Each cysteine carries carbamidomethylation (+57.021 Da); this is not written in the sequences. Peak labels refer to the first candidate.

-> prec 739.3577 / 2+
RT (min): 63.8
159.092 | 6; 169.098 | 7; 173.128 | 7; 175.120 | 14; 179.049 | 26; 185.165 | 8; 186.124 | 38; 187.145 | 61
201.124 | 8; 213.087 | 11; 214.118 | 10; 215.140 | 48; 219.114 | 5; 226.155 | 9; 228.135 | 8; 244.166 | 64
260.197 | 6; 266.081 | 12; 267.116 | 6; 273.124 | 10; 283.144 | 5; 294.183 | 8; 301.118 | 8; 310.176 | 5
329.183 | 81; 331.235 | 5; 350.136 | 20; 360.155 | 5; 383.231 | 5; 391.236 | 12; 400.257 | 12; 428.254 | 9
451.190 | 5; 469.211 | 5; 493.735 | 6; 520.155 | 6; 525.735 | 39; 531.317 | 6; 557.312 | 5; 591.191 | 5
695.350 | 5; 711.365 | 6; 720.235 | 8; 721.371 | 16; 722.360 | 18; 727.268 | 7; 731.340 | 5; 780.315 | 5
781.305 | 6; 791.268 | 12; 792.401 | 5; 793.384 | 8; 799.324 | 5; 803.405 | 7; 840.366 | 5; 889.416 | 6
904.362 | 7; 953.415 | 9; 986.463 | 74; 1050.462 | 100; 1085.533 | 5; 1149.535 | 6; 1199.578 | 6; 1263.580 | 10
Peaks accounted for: [(260.197, "y2"), (331.235, "y3"), (531.317, "y5"), (793.384, "y7"), (953.415, "y8"), (1050.462, "y9"), (525.735, "y9++"), (1149.535, "y10"), (1263.580, "y11"), (215.140, "b2"), (329.183, "b3"), (428.254, "b4"), (889.416, "y8-CH4SO"), (986.463, "y9-CH4SO"), (493.735, "y9-CH4SO++"), (1085.533, "y10-CH4SO"), (1199.578, "y11-CH4SO"), (187.145, "a2"), (400.257, "a4"), (186.124, "int. NV-CO"), (214.118, "int. NV"), (228.135, "int. LN"), (520.155, "int. PCM(+15.99)D"), (591.191, "int. PCM(+15.99)DA"), (720.235, "int. PCM(+15.99)DAE")]
Candidate peptides:
  TLNVPCM(+15.99)DAEALK, 99%
Cleavages seen: 8 of 12
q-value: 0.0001
Source protein: Large ribosomal subunit protein uL1 (RpL10A, Q5UAS9)
Species: Bombyx mori
Neutral mass: 1476.701 Da
Residues whose order the peaks leave open: T1-L2, M7-D8, A9-E10, L12-K13

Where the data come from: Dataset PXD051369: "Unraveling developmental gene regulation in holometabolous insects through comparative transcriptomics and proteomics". Source species: Bombyx mori. Sample conditions: material: whole animal; time: pupa, day 3 post-pupation; stage: pupa. Enzymatic digestion was performed using trypsin. Setup: Orbitrap Exploris 480, HCD.